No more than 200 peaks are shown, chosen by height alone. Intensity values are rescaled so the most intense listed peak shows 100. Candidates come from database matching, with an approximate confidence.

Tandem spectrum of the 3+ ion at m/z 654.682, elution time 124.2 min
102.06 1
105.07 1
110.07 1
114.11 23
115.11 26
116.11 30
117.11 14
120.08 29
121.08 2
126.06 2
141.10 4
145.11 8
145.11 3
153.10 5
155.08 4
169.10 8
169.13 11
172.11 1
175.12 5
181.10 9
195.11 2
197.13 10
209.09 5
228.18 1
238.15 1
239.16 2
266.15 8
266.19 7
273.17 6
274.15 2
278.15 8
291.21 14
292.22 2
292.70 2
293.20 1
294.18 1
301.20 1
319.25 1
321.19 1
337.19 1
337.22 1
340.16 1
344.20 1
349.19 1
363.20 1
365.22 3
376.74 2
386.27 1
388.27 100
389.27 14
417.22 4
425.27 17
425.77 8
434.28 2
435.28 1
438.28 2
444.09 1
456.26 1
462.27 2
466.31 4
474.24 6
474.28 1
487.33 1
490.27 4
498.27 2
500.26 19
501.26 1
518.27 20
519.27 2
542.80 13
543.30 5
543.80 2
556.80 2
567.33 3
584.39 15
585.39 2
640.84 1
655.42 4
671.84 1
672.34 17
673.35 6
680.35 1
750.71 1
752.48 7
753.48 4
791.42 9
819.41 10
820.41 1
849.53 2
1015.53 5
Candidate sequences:
* [iTRAQ4plex]-QSGTPGFLT[Phospho]PPAPVPK[iTRAQ4plex]	99%
Mods: an iTRAQ 4-plex tag on the N-terminus, phosphorylation on T9 and an iTRAQ 4-plex tag on K16 | Formula: C82[13C]6H141N20[15N]2O26P | Theoretical neutral mass: 1961.0267 Da | Explained intensity: 80% | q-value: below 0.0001 | Source protein: Serine/threonine-protein kinase WNK1 (Wnk1, P83741) | Organism: Mus musculus | Neutral mass: 1961.024 Da | Residues the ladder does not order: S2-G3, P5-G6, L8-T9, P11-A12
Identified fragments:
m/z 114.11: reporter
m/z 115.11: reporter
m/z 116.11: reporter
m/z 117.11: reporter
m/z 120.08: imm F
m/z 121.08: imm F isotope
m/z 141.10: internal-PA-CO
m/z 145.11: cleaved tag
m/z 155.08: internal-PG
m/z 169.10: internal-PA
m/z 169.13: internal-PV-CO
m/z 195.11: internal-PP
m/z 197.13: internal-PV
m/z 266.15: internal-PPA
m/z 273.17: b1
m/z 291.21: y1
m/z 292.22: y1 isotope
m/z 292.70: y4++
m/z 293.20: y4++ isotope
m/z 294.18: internal-PVP
m/z 363.20: internal-PPAP
m/z 365.22: internal-PAPV
m/z 376.74: y6++
m/z 388.27: y2
m/z 389.27: y2 isotope
m/z 417.22: b3
m/z 425.27: y7++
m/z 425.77: y7++ isotope
m/z 462.27: internal-PPAPV
m/z 487.33: y3
m/z 490.27: a4
m/z 500.26: b4-H2O
m/z 501.26: b4-H2O isotope
m/z 518.27: b4
m/z 519.27: b4 isotope
m/z 584.39: y4
m/z 585.39: y4 isotope
m/z 672.34: b6
m/z 673.35: b6 isotope
m/z 752.48: y6
m/z 753.48: y6 isotope
m/z 791.42: a7
m/z 819.41: b7
m/z 820.41: b7 isotope
m/z 849.53: y7
m/z 1015.53: b9-H3PO4

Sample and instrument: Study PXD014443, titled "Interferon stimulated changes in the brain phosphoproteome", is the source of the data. In terms of species, the sample is from Mus musculus. Urea/thiourea lysis, reduction/alkylation, trypsin digestion, 4-plex iTRAQ labelling, phosphopeptide enrichment into single, multi and non-phosphorylated pools, offline HILIC fractionation (10 fractions), DDA on Q Exactive Plus. Sample details: material: primary astrocytes; extract: singly phosphorylated peptides; fraction: 2. The proteins were cleaved with trypsin.